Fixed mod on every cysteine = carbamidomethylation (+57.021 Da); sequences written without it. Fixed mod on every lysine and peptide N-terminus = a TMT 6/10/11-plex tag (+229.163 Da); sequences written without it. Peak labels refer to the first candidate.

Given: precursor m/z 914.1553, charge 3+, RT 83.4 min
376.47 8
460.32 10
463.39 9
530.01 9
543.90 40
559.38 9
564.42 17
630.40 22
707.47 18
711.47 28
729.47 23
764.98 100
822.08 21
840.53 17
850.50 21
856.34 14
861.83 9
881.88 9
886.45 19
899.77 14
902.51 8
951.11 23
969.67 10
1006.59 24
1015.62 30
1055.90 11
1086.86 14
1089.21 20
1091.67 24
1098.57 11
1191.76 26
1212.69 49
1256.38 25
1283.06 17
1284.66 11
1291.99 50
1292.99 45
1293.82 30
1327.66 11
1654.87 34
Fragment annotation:
376.47: y1
463.39: y2
564.42: y3
711.47: y4
840.53: y5
969.67: y6
1098.57: y7
1212.69: y8
1327.66: y9
1654.87: y12
1091.67: y15^2+
1191.76: y17^2+
460.32: b2
559.38: b3
630.40: b4
729.47: b5
1086.86: b6
543.90: b6^2+
707.47: b9^2+
764.98: b10^2+
822.08: b11^2+
886.45: b12^2+
951.11: b13^2+
1015.62: b14^2+
1089.21: b15^2+
1006.59: y13^2+ or b14-18^2+
Rank 1: ETVAVKPTEN[Deamidated]NEEEFTSK, probability 0.85; or ETVAVKPTENN[Deamidated]EEEFTSK, probability 0.10
The doubt is over which residue is modified.
Modifications: deamidation on N10; Chemical formula: C111[13C]12H197N24[15N]3O42; Explained intensity: 69%; Bond coverage: 15 of 17; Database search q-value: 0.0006; Protein match: Eukaryotic translation initiation factor 5B (EIF5B, O60841); Residues: 77-94; Observed mass: 2739.444 Da; Residues whose order the peaks leave open: P7-E9

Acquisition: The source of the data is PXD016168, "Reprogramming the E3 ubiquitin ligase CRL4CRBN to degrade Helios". The sample analysed here came from Homo sapiens. Sample conditions: run type: fraction series; strain: Jurkat; material: cells; health: T-cell acute lymphoblastic leukemia cell line; time: 4 hours; tmt channels: vehicle (DMSO) x3, ALV1 1 µM, ALV2 1 µM; fraction: 20. Proteins were cut into peptides with trypsin. Spectra were acquired by CID fragmentation; the instrument was Orbitrap Fusion Lumos. Fragments were measured at unit resolution, so match them within 0.5 m/z.